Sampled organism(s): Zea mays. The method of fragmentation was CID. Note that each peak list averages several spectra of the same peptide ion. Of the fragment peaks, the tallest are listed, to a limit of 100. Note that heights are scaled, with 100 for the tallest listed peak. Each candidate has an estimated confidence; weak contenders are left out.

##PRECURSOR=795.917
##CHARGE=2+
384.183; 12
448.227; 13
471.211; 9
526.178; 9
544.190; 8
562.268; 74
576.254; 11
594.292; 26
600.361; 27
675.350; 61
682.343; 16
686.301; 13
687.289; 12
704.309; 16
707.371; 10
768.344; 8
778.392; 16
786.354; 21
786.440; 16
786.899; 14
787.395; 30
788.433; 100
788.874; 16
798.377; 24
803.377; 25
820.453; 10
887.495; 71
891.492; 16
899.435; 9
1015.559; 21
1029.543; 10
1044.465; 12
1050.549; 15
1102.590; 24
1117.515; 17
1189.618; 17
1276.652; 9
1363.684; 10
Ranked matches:
  LNSSSSQVLINC(+57.02)LR: 99%
Mods: carbamidomethylation on C12
Elemental formula: C65H115N21O23S
Calculated mass: 1589.8195 Da
Intensity explained: 72%
Bond coverage: 10 of 13
What each peak is:
384.18: b4-H2O
448.23: y3
471.21: b5-H2O
562.27: y4
576.25: b6
675.35: y5
682.34: y12++
686.30: b7-H2O
687.29: b7-NH3
704.31: b7
786.35: b8-NH3
786.90: parent-H2O++
787.40: parent-NH3++
788.43: y6
803.38: b8
887.50: y7
899.44: b9-NH3
1015.56: y8
1029.54: b10
1102.59: y9
1189.62: y10
1276.65: y11
1363.68: y12